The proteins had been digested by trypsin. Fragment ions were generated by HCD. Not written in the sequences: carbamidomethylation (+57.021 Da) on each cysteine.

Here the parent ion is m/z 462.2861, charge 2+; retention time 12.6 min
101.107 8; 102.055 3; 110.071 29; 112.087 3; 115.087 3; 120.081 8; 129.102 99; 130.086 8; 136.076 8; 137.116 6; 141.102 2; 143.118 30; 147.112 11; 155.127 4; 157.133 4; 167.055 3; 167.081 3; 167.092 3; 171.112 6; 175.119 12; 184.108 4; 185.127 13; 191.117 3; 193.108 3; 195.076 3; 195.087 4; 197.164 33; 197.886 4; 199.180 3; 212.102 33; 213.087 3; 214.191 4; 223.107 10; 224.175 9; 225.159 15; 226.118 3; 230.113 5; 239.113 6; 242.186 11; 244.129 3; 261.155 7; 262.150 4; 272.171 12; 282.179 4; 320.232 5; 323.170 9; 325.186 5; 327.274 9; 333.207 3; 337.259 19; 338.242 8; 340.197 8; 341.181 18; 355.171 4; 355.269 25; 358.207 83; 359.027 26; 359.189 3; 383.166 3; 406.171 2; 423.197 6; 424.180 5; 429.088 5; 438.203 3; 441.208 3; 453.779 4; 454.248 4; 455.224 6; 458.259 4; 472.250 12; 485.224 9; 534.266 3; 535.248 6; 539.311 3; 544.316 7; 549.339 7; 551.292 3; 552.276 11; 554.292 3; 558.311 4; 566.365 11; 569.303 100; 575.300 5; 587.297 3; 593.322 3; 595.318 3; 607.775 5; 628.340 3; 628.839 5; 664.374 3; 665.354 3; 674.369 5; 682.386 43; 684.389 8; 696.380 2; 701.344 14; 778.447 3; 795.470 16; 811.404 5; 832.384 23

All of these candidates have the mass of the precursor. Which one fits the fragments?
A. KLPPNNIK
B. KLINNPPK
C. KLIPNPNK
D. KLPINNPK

Result: C, KLIPNPNK. A count of matched b and y ions gives 5 for A, 6 for B, 10 for C and 7 for D.

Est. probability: 99%
Assignments: 101.107 -> a1, 129.102 -> y1-18, 130.086 -> y1-17, 147.112 -> y1, 184.108 -> PN-28 internal, 212.102 -> PN internal, 214.191 -> a2, 224.175 -> b2-18, 225.159 -> b2-17, 242.186 -> b2, 244.129 -> y2-17, 261.155 -> y2, 325.186 -> IPN internal, 327.274 -> a3, 337.259 -> b3-18, 338.242 -> b3-17, 340.197 -> y3-18, 341.181 -> y3-17, 355.269 -> b3, 358.207 -> y3, 423.197 -> PNPN internal, 455.224 -> y4-17, 472.250 -> y4, 549.339 -> b5-17, 552.276 -> y5-17, 566.365 -> b5, 569.303 -> y5, 665.354 -> y6-17, 682.386 -> y6, 778.447 -> y7-17, 795.470 -> y7